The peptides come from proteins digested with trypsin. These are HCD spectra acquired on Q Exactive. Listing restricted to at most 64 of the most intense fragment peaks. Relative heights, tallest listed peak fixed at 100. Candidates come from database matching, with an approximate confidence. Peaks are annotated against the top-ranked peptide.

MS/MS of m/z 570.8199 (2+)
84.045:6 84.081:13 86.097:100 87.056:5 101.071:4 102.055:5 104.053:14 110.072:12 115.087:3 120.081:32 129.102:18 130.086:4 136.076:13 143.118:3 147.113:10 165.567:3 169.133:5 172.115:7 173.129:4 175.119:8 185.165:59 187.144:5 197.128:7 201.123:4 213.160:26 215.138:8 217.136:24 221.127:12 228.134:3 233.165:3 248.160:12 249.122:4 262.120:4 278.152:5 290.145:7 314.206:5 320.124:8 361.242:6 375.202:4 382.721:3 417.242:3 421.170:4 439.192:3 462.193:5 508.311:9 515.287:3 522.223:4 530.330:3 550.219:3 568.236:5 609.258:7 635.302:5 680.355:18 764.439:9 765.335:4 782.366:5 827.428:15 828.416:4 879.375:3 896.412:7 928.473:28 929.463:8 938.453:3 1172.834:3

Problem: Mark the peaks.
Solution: 86.097 is Imm-L/I | 185.165 is a2 | 120.081 is Imm-F | 928.473 is y8 | 213.160 is b2 | 129.102 is y1-18 | 680.355 is y6 | 827.428 is y7 | 84.081 is Imm-K-17 | 221.127 is int(TF-28) | 248.160 is y2 | 147.113 is y1 | 508.311 is y4 | 320.124 is int(FGD) | 215.138 is int(LT) | 197.128 is int(LT-18) | 361.242 is y3 | 314.206 is b3 | 187.144 is int(LT-28) | 130.086 is y1-17 | 249.122 is int(TF) | 421.170 is int(TFGD)

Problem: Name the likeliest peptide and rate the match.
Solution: VLTFGDFITK - 0.99

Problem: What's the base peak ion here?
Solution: The m/z 86.097 peak is Imm-L/I, meaning the immonium ion of leucine or isoleucine.

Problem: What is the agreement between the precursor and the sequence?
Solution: The mass error is +2.3 ppm, as the calculated m/z is 570.8186.

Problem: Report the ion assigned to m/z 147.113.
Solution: The identity of the m/z 147.113 peak is y1: the last residue (K), charge 1+.

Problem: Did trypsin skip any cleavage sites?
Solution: No missed sites.